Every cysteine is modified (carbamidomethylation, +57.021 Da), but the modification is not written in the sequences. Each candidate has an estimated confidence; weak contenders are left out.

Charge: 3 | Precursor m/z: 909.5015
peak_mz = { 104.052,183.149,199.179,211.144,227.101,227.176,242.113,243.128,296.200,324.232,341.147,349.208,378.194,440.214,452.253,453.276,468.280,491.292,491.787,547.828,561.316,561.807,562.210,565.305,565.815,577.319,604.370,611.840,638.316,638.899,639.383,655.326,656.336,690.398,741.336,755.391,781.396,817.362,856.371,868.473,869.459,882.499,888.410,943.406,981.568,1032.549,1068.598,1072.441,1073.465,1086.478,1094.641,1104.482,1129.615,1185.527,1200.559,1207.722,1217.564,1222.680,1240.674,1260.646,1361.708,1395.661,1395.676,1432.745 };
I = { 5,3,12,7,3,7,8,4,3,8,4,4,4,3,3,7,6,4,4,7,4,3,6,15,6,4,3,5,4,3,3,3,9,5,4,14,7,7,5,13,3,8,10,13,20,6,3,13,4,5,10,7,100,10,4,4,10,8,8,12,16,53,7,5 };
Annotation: y10 = 1129.615; b9 = 981.568; y12 = 1361.708; y10²⁺ = 565.305; a2 = 199.179; y11 = 1260.646; b10 = 1094.641; b8 = 882.499; b3 = 324.232; internal-LP = 211.144; b2 = 227.176; b4 = 453.276; y9 = 1032.549; y13 = 1432.745; immonium M = 104.052; y6 = 690.398; y5 = 577.319; internal-PQD = 341.147; y3 = 349.208; b11 = 1207.722; internal-LP-CO = 183.149; internal-PQDV = 440.214
Top hit: LLPETTQVVLLSATMPQDVLEVTTK
Estimated confidence: almost certain, 99%
PTMs: none
Chemical formula: C121H208N28O40S
Calculated monoisotopic mass: 2725.4823 Da
Bond coverage: 15 of 24
Neutral mass: 2725.483 Da
Order not fixed by the main ion series: T5-V8, Q17-V19, E21-V22, T23-K25
Likely interfering peptide: DGSSNTAALASEIIPLLESDSSDYAAK [z=3] - y4 = 452.253; b6 = 562.210; y8 = 856.371; b10 = 888.410; y9 = 943.406; y10 = 1072.441; b12 = 1104.482; y11 = 1185.527; b13 = 1217.564; y13 = 1395.661

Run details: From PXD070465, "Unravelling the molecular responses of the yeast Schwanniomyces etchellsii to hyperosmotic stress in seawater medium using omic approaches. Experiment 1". Experimental condition: organism: Schwanniomyces etchellsii; strain: CECT 11406; material: yeast cells. The digesting enzyme was trypsin. The instrument in this experiment was TripleTOF 6600+.